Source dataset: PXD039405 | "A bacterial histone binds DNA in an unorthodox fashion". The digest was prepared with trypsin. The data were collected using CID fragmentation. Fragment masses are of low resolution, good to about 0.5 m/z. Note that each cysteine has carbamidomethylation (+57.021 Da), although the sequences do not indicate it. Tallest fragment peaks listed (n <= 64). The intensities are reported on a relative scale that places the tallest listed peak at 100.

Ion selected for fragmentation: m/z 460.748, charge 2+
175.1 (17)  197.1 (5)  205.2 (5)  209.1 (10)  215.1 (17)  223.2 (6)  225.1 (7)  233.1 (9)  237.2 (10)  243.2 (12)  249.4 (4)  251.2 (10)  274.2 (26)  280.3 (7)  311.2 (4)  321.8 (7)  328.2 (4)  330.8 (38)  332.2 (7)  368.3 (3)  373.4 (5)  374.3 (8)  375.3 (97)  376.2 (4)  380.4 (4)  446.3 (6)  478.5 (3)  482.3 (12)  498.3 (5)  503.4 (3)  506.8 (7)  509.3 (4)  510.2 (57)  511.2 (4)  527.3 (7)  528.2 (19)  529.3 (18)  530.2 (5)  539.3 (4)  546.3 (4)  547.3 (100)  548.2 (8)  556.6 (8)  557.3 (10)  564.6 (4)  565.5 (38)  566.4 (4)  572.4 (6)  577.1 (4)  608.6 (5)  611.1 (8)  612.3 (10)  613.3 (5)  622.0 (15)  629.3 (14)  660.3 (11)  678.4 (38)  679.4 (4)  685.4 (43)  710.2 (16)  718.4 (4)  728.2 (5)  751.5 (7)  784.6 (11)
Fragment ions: [(547.3, "y5"), (375.3, "y3"), (330.8, "y6-H2O^2"), (678.4, "y6"), (274.2, "y2"), (175.1, "y1"), (215.1, "a2"), (629.3, "b6-H2O"), (243.2, "b2"), (660.3, "y6-H2O"), (548.2, "y5 iso1"), (225.1, "b2-H2O"), (446.3, "y4"), (679.4, "y6 iso1"), (718.4, "a7"), (376.2, "y3 iso1"), (546.3, "b5")]
Sequence: ELMTATVR [0.99]
Mods: none; Cleavages seen: 6 of 7; From protein: Acetyl-CoA acetyltransferase (B9G79_08785, A0A1Z3N869); Neutral mass: 919.481 Da; Order not fixed by the main ion series: E1-L2